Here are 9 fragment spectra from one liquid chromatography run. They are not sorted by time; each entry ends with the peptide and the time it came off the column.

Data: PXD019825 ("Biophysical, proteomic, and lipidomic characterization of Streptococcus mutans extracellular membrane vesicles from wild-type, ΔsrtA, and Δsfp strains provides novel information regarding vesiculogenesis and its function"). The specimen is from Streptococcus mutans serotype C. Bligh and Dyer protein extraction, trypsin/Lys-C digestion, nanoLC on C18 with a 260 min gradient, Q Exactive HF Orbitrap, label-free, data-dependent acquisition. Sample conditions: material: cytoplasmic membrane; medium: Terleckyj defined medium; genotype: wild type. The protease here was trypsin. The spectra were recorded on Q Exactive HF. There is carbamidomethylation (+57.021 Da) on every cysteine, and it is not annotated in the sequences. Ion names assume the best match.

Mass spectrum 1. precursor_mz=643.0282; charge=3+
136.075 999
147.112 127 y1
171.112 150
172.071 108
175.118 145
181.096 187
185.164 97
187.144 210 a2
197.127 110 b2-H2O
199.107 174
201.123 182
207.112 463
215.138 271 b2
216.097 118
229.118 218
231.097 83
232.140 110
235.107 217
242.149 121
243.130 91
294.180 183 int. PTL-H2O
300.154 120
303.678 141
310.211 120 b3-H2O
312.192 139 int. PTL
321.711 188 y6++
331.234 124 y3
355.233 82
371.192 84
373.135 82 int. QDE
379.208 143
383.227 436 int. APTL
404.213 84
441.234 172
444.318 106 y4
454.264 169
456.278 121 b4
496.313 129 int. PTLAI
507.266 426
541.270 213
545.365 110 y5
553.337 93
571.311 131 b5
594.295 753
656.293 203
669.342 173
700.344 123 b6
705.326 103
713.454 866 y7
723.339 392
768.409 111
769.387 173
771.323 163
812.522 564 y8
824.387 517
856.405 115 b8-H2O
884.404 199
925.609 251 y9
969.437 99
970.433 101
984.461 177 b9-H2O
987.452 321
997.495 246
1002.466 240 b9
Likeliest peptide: ITIQDESSQLVAPTLAIK (99%)
Probably co-isolated: GNPTLEVEVYTESGAFGR, charge 3, m/z 642.65; its peaks: 172.071 -> b2, 175.118 -> y1, 232.140 -> y2, 379.208 -> y3, 507.266 -> y5, 594.295 -> y6, 723.339 -> y7, 824.387 -> y8, 987.452 -> y9
Retention time: 90.0 min

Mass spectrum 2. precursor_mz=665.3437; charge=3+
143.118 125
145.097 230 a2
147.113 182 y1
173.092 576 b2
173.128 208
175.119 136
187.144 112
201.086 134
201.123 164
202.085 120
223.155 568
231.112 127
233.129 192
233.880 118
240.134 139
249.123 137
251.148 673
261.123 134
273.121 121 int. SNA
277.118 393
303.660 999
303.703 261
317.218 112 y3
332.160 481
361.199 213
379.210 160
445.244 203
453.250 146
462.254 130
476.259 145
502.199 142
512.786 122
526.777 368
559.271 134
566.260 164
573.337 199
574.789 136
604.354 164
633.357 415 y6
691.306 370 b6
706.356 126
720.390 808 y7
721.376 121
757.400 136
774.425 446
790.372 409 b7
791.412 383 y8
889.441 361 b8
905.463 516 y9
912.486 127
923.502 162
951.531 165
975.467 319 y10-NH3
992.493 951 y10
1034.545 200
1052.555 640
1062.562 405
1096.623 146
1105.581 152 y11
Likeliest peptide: TAQQFDVVISNASSTQGIK (99%)
Retention time: 68.1 min

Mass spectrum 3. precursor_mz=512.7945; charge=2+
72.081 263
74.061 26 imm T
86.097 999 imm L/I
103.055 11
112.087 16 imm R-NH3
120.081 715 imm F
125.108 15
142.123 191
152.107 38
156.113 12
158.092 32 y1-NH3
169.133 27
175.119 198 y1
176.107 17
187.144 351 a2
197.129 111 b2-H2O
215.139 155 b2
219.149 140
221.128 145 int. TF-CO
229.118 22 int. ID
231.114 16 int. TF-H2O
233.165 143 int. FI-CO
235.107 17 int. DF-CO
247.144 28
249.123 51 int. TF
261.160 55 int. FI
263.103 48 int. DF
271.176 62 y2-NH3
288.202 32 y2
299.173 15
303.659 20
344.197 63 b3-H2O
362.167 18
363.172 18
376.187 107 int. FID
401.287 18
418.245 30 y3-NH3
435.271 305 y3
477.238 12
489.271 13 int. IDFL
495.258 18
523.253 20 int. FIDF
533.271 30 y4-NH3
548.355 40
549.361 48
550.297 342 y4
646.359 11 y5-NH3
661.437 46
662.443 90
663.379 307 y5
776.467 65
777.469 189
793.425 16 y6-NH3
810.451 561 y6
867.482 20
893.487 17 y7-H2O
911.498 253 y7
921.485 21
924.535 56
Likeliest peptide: ITFIDFLR (99%)
Probably co-isolated: VFDLFLLR, charge 2, m/z 511.81; its peaks: 247.144 -> b2, 401.287 -> y3, 548.355 -> y4, 661.437 -> y5, 776.467 -> y6
Retention time: 108.1 min

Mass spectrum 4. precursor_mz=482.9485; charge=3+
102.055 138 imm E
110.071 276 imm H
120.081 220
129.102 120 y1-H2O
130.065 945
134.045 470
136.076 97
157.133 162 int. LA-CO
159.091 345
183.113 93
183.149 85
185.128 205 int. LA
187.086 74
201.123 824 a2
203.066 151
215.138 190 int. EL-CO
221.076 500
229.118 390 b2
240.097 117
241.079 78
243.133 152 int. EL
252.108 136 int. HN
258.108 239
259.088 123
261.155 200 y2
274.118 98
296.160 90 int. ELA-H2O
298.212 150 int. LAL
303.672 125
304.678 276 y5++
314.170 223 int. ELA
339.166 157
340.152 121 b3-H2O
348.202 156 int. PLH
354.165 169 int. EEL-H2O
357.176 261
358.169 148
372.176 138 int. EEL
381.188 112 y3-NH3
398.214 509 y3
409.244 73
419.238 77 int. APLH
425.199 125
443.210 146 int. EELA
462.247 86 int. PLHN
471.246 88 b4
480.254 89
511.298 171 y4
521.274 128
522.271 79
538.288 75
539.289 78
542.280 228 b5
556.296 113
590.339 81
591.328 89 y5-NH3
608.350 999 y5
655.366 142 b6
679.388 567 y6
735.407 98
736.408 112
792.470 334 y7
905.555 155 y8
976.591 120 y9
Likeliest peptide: VEELALLAPLHNK (99%)
Retention time: 67.1 min

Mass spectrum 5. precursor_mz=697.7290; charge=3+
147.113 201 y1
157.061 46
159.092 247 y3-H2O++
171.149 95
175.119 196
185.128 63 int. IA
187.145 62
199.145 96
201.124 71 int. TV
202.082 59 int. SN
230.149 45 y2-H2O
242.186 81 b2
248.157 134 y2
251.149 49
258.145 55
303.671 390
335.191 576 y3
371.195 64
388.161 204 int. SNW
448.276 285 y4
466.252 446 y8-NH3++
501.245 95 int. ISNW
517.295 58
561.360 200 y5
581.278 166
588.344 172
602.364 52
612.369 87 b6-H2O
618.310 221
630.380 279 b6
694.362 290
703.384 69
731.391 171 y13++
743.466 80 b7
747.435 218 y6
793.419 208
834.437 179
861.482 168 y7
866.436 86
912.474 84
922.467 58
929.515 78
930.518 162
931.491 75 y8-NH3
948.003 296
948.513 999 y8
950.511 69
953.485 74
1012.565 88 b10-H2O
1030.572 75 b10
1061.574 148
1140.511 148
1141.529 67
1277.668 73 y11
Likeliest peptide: IKTSTVIADTISNWLISTK (99%)
Retention time: 111.3 min

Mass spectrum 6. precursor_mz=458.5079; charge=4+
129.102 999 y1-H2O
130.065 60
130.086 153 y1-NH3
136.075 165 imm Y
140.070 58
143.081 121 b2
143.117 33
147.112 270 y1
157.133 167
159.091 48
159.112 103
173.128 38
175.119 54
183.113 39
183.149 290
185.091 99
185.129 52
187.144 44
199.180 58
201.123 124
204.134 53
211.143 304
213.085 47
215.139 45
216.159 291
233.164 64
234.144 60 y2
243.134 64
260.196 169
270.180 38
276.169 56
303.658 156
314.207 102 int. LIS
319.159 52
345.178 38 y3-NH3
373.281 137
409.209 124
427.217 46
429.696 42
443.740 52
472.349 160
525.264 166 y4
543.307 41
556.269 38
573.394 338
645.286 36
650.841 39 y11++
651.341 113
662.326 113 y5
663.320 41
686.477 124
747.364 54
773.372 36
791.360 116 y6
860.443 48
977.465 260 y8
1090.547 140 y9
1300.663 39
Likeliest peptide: AALFKPLISVEHYQSK (99%)
Retention time: 57.4 min

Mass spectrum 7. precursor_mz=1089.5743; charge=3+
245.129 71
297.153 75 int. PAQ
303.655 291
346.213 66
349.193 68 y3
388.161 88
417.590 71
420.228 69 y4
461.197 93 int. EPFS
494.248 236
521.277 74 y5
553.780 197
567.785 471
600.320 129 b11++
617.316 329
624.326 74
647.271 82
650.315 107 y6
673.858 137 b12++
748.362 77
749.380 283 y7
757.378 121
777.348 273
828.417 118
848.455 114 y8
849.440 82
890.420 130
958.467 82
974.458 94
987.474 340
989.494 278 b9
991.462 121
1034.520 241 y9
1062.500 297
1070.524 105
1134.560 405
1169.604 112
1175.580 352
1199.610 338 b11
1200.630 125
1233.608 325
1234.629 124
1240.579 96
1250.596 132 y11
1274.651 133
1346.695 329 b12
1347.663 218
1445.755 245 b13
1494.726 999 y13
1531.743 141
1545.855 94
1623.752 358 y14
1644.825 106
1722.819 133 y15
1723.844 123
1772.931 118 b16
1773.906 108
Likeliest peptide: IVPAQVHEDPLFVVVEPFSEWVVETAAMK (90%)
Probably co-isolated: SNWFLEQVIATADEELASR, charge 2, m/z 1090.04; its peaks: 388.161 -> b3, 777.348 -> b6, 991.462 -> y9, 1062.500 -> y10, 1175.580 -> y11, 1274.651 -> y12, 1531.743 -> y14, 1644.825 -> y15
Retention time: 148.8 min

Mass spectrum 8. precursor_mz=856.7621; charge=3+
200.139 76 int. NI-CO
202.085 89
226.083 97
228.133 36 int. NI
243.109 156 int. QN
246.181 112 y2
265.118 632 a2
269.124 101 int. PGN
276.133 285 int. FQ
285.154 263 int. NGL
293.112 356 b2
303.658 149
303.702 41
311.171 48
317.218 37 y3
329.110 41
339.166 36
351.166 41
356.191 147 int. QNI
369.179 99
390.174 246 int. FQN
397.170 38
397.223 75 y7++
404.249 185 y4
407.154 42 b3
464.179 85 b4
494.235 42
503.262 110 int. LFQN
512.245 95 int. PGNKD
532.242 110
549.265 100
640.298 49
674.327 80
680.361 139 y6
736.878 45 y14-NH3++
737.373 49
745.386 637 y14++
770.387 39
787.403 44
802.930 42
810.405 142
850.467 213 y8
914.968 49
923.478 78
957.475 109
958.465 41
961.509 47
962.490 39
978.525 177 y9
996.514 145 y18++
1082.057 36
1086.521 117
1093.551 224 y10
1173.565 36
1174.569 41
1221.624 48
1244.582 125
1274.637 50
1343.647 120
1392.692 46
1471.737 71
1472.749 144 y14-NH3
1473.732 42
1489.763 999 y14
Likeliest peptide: YENGLFQNIPGNKDQGLFESAVK (99%)
Retention time: 85.5 min

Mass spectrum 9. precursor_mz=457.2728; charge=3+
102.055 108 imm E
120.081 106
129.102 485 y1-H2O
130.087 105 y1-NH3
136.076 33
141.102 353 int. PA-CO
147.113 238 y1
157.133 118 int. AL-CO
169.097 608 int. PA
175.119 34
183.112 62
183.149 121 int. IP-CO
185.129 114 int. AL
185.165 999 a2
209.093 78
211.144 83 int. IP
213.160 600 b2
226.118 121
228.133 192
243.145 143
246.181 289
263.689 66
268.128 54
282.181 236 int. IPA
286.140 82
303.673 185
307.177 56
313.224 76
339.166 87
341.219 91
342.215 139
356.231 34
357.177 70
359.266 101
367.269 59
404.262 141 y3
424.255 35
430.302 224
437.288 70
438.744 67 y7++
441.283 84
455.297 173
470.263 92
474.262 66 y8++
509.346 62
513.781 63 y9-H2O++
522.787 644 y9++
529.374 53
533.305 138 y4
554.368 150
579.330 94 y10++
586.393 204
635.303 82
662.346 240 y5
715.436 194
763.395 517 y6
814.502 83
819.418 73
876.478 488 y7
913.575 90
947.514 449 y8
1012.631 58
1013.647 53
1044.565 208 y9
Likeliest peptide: LVIPALTEETRK (99%)
Probably co-isolated: INKVVVEGVAIVK, charge 3, m/z 456.63; its peaks: 228.133 -> b2, 246.181 -> y2, 356.231 -> b3, 359.266 -> y3, 430.302 -> y4, 455.297 -> b4, 529.374 -> y5, 554.368 -> b5, 586.393 -> y6, 715.436 -> y7, 814.502 -> y8, 913.575 -> y9
Retention time: 50.6 min